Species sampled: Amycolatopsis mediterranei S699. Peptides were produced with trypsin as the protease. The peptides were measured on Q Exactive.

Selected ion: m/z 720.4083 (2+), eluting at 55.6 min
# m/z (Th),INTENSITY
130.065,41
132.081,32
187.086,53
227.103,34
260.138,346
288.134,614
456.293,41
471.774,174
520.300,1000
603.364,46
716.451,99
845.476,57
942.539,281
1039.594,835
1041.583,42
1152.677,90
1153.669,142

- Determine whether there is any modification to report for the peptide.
  None.

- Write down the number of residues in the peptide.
  Length: 12 residues.

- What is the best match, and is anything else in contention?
  TWLPPEIFALPR
Estimated confidence: 0.99
Other possibilities: none

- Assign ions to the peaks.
  227.103 PE internal | 260.138 a2 | 288.134 b2 | 456.293 y4 | 471.774 y8(2+) | 520.300 y9(2+) | 603.364 y5 | 716.451 y6 | 942.539 y8 | 1039.594 y9 | 1152.677 y10